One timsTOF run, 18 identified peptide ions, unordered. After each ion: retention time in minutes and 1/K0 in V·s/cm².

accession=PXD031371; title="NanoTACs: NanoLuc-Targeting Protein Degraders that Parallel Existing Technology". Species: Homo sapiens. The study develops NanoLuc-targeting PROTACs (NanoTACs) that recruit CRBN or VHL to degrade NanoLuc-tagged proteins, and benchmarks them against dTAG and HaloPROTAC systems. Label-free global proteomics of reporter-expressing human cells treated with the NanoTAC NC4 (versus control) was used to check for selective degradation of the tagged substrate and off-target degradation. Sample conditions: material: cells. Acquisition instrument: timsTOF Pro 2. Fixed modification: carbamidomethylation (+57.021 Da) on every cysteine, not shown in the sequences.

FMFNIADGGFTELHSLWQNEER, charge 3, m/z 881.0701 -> 1/K0 0.965, RT 109.3 min
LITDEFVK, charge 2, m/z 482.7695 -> 1/K0 0.810, RT 69.3 min
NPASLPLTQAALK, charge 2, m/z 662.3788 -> 1/K0 0.937, RT 71.2 min
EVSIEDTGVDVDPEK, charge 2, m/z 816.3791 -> 1/K0 1.017, RT 71.3 min
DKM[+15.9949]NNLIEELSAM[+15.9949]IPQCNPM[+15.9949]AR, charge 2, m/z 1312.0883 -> 1/K0 1.264, RT 109.8 min
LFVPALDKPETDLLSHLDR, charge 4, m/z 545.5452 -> 1/K0 0.833, RT 98.0 min
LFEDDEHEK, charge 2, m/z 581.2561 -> 1/K0 0.874, RT 35.0 min
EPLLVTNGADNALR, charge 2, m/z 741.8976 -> 1/K0 0.970, RT 70.9 min
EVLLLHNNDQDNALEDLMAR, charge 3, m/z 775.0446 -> 1/K0 0.904, RT 96.0 min
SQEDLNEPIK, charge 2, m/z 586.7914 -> 1/K0 0.867, RT 43.9 min
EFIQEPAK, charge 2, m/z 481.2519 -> 1/K0 0.822, RT 44.4 min
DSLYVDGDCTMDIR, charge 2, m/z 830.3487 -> 1/K0 1.029, RT 78.1 min
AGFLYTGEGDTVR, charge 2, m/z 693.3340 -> 1/K0 0.945, RT 67.1 min
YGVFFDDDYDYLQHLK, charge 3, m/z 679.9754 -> 1/K0 0.891, RT 99.4 min
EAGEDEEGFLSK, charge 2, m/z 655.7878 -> 1/K0 0.908, RT 54.4 min
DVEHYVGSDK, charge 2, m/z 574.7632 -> 1/K0 0.842, RT 36.6 min
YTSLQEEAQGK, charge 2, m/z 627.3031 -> 1/K0 0.893, RT 40.6 min
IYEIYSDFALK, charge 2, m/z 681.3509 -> 1/K0 0.954, RT 92.7 min